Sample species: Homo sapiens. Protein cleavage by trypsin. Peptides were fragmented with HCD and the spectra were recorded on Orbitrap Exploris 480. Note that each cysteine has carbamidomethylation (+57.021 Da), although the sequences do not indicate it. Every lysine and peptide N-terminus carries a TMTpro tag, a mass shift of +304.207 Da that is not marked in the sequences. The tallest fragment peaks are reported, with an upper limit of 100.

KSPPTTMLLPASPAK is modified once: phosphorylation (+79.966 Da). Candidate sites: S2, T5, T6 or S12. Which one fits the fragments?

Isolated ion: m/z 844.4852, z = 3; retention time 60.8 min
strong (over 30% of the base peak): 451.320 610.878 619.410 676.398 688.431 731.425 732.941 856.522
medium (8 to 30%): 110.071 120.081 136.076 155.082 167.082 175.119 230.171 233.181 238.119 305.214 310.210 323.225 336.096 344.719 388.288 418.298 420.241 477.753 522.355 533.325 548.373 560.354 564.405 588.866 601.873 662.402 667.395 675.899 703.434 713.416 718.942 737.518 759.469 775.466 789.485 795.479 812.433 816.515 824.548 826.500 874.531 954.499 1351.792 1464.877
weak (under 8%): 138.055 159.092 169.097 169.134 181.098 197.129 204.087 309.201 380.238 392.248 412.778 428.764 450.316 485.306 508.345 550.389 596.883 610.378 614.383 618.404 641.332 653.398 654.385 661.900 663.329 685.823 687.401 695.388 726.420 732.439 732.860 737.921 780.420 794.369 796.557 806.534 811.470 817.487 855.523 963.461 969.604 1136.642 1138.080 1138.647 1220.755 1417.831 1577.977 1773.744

With the modification at S12, the peptide reads KSPPTTMLLPAS(ph)PAK. S12 accounts for b6++ at 610.878, b7++ at 676.398 and b8++ at 732.941, which T6 cannot do. A modification at S12 accounts for b6++ at 610.878, b7++ at 676.398 and b8++ at 732.941, whereas one at T5 does not. The assignment to S12 agrees with b6++ at 610.878, b7++ at 676.398 and b8++ at 732.941, while the assignment to S2 does not.

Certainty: secure, 99%
Matched peaks: 451.32 (y1+); 522.36 (y2+); 619.41 (y3+); 310.21 (y3++); 954.50 (y6+); 477.75 (y6++); 737.52 (b1+); 824.55 (b2+); 412.78 (b2++); 560.35 (b5++); 1220.76 (b6+); 610.88 (b6++); 1351.79 (b7+); 676.40 (b7++); 1464.88 (b8+); 732.94 (b8++); 789.49 (b9++); 688.43 (y4-H3PO4+); 344.72 (y4-H3PO4++); 759.47 (y5-H3PO4+); 380.24 (y5-H3PO4++); 856.52 (y6-H3PO4+); 428.76 (y6-H3PO4++); 969.60 (y7-H3PO4+); 485.31 (y7-H3PO4++); 806.53 (b2-H2O+); 601.87 (b6-H2O++); 667.40 (b7-H2O++); 796.56 (a2+); 169.10 (internal PA); 336.10 (internal PAS(ph)); 641.33 (internal PPTTML); 305.21 (cleaved tag)